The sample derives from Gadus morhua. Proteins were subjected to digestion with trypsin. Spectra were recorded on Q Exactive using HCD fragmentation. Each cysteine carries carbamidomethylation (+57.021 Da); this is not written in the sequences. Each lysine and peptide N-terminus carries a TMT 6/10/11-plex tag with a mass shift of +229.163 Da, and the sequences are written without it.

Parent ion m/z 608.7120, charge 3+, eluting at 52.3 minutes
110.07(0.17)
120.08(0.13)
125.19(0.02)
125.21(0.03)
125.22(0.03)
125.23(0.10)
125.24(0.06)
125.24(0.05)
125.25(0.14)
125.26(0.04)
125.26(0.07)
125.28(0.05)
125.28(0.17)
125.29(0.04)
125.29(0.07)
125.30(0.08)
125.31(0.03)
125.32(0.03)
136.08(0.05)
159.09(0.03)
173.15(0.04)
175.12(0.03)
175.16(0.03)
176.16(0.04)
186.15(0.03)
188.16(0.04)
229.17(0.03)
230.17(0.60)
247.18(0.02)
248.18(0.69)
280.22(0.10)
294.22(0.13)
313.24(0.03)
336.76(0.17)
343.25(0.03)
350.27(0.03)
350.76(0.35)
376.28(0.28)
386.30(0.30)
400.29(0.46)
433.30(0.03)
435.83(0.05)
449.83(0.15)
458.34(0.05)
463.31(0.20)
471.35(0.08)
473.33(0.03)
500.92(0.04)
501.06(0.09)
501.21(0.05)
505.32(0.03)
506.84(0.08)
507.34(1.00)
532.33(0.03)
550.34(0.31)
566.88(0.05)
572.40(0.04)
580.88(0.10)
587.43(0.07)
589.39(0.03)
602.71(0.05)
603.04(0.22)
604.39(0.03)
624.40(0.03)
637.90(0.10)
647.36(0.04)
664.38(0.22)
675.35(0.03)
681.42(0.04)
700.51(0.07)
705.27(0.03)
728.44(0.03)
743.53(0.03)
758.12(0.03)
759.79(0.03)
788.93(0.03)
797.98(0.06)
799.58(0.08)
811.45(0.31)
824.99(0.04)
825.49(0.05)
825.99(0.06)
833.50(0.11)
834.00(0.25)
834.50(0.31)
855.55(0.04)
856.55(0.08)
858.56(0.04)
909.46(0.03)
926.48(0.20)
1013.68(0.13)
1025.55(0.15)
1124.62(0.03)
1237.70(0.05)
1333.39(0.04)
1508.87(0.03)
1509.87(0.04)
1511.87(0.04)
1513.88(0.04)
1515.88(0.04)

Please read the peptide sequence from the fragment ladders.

The neutral mass calculated from the precursor m/z 608.7120 and charge 3+ is 1823.114 Da.

y ladder, starting at 19.018 for water plus a proton, read from the C-terminus:
y1 376.28: +357.26 = K(+229.16)
y2 463.31: +87.03 = S
y3 550.34: +87.03 = S
y4 664.38: +114.04 = N
y5 811.45: +147.07 = F
y6 926.48: +115.03 = D
y7 1025.55: +99.07 = V
y8 1124.62: +99.07 = V
y9 1237.70: +113.08 = L/I
Beyond the last y ion, up to the whole peptide (MH+): 586.42 = K(+229.16) with the terminal +229.16

b series | from N-terminus | start H+ (1.007):
b1 587.43: +586.42 = K(+229.16) with the terminal +229.16
b2 700.51: +113.08 = L/I
b3 799.58: +99.07 = V
b5 1013.68: +214.10 = possibly D + V

The matched peptide reads KLVVDFNSSK and has a calculated mass of 1823.113 Da. The mass differences alone cannot distinguish L from I.

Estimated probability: 99%
Matched peaks:
- 376.28: y1
- 463.31: y2
- 550.34: y3
- 664.38: y4
- 811.45: y5
- 926.48: y6
- 1025.55: y7
- 1124.62: y8
- 1237.70: y9
- 587.43: b1
- 294.22: b1 2+
- 700.51: b2
- 350.76: b2 2+
- 799.58: b3
- 400.29: b3 2+
- 449.83: b4 2+
- 1013.68: b5
- 507.34: b5 2+
- 580.88: b6 2+
- 637.90: b7 2+
- 681.42: b8 2+
- 532.33: y3-H2O
- 647.36: y4-NH3
- 909.46: y6-NH3
- 602.71: parent-H2O 3+
- 603.04: parent-NH3 3+
- 120.08: imm. F
- 230.17: whole tag